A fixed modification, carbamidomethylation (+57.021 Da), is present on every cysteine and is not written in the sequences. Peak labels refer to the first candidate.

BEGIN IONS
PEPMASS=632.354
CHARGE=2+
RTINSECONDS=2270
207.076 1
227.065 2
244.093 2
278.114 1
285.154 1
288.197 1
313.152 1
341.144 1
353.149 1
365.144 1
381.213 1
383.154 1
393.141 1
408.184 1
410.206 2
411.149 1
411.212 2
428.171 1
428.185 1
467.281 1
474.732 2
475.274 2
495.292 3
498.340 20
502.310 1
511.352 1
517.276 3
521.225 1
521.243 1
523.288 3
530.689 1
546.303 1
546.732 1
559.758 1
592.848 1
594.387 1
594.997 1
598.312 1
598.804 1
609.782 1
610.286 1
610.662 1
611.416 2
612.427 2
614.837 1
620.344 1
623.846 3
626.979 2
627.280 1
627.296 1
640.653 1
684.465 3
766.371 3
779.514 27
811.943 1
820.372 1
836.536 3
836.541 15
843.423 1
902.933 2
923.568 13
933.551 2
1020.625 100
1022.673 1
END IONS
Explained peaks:
* 498.340 = y4
* 611.416 = y5 +L
* 779.514 = y7 +PA
* 836.536 = y8 +G
* 923.568 = y9 +S
* 1020.625 = y10 +P
* 244.093 = b2 +DQ
* 341.144 = b3 +P
* 766.371 = b8
* 227.065 = b2-NH3
* 411.149 = b4-NH3
* 313.152 = a3
* 623.846 = precursor-NH3 2+
* 410.206 = internal PSGPA
* 523.288 = internal PSGPAL
Proposed peptides:
1. DQPSGPALPIIR [secure, 99%]
Bond coverage: 6 of 11

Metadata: The sample was sourced from Caulobacter vibrioides NA1000. The proteins had been digested by trypsin. Tandem mass spectra were obtained on timsTOF Pro.